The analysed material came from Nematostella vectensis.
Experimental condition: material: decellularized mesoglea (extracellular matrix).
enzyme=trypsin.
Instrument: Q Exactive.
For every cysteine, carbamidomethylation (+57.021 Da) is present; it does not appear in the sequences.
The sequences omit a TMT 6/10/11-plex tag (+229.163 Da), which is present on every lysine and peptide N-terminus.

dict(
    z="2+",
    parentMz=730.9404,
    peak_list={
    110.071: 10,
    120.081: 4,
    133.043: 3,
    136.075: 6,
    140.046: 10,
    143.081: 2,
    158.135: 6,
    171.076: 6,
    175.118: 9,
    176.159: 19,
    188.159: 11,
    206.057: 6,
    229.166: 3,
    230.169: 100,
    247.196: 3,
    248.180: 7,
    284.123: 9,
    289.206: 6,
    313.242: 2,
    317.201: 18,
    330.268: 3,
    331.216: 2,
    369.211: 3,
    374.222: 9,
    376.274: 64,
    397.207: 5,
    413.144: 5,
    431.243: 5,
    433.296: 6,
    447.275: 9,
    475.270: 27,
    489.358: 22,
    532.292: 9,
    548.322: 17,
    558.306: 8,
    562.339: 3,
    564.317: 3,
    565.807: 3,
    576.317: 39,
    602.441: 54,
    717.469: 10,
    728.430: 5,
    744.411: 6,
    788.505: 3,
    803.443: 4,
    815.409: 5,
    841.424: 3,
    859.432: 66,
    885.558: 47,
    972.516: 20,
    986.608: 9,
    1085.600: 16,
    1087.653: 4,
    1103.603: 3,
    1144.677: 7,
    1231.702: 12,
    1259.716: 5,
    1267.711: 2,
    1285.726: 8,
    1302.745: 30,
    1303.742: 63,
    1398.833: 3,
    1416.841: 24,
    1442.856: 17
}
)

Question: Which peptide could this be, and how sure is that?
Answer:
1. SGTTPADIIK - 0.99

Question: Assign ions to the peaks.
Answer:
230.169 whole tag
859.432 b7
376.274 y1
602.441 y3
885.558 y6
576.317 b4
475.270 b3
489.358 y2
972.516 b8
317.201 b1
548.322 a4
1085.600 b9
717.469 y4
986.608 y7
447.275 a3
374.222 b2
284.123 int. PAD
558.306 b4-H2O
1144.677 y9
289.206 a1
744.411 b6
397.207 int. PADI
1087.653 y8
788.505 y5
841.424 b7-H2O

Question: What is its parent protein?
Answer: VWFA domain-containing protein (NEMVEDRAFT_v1g207953, A7S7E3), residues 2139 to 2148.

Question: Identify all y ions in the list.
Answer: y1, y2, y3, y4, y5, y6, y7, y8 and y9.

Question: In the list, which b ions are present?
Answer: b1, b2, b3, b4, b6, b7, b8 and b9.